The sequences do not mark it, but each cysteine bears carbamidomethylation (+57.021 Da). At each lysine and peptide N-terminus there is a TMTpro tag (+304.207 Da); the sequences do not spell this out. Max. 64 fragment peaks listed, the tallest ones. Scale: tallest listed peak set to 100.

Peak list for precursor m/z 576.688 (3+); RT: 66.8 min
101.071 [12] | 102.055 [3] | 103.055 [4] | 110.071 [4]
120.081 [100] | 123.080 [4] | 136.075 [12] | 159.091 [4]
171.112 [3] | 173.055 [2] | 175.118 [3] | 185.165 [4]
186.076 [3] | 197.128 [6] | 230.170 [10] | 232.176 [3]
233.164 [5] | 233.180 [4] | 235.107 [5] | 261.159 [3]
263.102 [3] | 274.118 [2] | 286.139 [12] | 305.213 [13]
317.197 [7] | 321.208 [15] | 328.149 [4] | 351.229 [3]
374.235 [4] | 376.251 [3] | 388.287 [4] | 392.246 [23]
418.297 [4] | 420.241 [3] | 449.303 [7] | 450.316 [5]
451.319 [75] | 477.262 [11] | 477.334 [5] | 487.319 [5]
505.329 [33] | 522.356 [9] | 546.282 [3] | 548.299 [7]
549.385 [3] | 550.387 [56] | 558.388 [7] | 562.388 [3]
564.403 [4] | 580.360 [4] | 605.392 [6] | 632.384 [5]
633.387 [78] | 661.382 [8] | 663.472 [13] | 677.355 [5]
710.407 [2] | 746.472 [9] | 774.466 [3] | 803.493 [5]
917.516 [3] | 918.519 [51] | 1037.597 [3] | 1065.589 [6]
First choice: SLQIGDFLVK
Match probability: 99%
Elemental formula: C68[13C]14H136N14[15N]4O21
Theoretical neutral mass: 1727.0479 Da
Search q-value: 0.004
Protein's organism: Homo sapiens
Neutral mass: 1727.042 Da
Specificity: one end was not made by the enzyme
Residues the ladder does not order: none
Assigned peaks: 101.071 (imm. Q), 120.081 (imm. F), 171.112 (IG internal), 173.055 (GD internal), 233.164 (FL-28 internal), 235.107 (DF-28 internal), 261.159 (FL internal), 263.102 (DF internal), 286.139 (IGD internal), 305.213 (whole tag), 392.246 (b1), 451.319 (y1), 477.334 (a2), 487.319 (b2-18), 505.329 (b2), 550.387 (y2), 605.392 (a3), 633.387 (b3), 663.472 (y3), 746.472 (b4), 803.493 (b5), 918.519 (b6), 1037.597 (a7), 1065.589 (b7)

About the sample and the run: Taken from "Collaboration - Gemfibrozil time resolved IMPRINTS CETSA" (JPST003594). The sample originates from Homo sapiens. PC3 cells treated with gemfibrozil or DMSO, heat-challenged at several temperatures, soluble proteins digested, TMT16 labelled and pooled per temperature, fractionated offline, analysed on a Q Exactive. Conditions of this sample: strain: PC3; fraction: 18. For digestion, trypsin was used. Peptides were fragmented with HCD and the spectra were recorded on Q Exactive.